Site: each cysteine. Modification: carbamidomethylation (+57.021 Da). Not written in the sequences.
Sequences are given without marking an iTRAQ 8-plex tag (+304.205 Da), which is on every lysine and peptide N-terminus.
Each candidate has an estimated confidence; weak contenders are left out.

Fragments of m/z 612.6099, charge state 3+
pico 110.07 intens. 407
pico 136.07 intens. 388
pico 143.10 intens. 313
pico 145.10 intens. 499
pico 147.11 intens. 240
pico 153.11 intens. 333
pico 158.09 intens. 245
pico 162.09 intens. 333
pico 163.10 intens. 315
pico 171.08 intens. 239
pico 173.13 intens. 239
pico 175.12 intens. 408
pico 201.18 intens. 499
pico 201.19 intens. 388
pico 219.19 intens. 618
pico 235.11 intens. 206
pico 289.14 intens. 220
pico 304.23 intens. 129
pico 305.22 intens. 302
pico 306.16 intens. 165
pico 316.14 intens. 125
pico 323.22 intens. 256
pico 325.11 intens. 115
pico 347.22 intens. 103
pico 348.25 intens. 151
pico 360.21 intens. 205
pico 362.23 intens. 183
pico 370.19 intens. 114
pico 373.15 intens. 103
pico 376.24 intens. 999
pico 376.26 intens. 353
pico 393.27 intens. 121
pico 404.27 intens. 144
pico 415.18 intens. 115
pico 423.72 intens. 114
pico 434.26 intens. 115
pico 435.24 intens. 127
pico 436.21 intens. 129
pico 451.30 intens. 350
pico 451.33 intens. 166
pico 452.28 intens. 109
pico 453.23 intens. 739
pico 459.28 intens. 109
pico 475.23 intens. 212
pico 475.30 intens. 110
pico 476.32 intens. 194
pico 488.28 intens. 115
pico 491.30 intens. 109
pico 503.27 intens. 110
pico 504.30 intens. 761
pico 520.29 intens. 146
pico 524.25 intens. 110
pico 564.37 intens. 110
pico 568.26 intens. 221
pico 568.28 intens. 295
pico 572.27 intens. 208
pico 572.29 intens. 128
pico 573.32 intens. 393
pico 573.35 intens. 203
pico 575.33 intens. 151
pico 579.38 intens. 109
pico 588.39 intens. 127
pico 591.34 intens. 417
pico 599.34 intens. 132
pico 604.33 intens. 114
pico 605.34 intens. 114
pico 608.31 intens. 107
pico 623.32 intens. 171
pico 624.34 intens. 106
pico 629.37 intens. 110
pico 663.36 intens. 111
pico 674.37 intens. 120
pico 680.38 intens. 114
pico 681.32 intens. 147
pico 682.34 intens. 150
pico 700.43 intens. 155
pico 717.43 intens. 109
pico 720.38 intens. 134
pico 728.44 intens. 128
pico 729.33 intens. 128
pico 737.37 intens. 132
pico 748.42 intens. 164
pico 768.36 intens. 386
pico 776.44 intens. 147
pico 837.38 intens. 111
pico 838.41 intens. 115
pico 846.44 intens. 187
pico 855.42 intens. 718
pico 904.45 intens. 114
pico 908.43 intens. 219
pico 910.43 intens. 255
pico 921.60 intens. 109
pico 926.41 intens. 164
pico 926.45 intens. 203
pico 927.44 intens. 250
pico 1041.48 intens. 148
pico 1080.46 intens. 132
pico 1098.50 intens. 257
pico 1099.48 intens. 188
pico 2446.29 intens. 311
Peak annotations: 175.12: y1 +R; 306.16: y2 +M; 453.23: y3 +F; 568.26: y4 +D; 681.32: y5 +L; 768.36: y6 +S; 855.42: y7 +S; 926.45: y8 +A; 1041.48: y9 +D; 1098.50: y10 +G; 376.24: b1 +A; 504.30: b2 +Q; 591.34: b3 +S; 910.43: b6 +M(+15.99)GD; 158.09: y1-NH3; 289.14: y2-NH3; 436.21: y3-NH3; 837.38: y7-H2O; 908.43: y8-H2O; 1080.46: y10-H2O; 573.32: b3-H2O; 674.37: b4-CH4SO; 720.38: b4-H2O; 846.44: b6-CH4SO; 348.25: a1; 476.32: a2; 305.22: whole tag
Best hit: AQSM(+15.99)GDASSLDFMR (very strong, 99%)
Monoisotopic mass: 1834.8496 Da; Mass error: -22.7 ppm; Explained intensity: 38%; Bonds covered: 13 of 13; Observed mass: 1834.808 Da; Residues the ladder does not order: none

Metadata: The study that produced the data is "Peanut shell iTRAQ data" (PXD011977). Sample origin: Arachis hypogaea. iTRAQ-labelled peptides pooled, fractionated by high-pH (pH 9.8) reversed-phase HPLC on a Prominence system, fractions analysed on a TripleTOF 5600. The sample: run type: fraction series; material: shell; extract: high-pH reversed-phase peptide fraction; itraq channels: mixed treatment conditions. For digestion, trypsin was used. Spectra from TripleTOF 5600.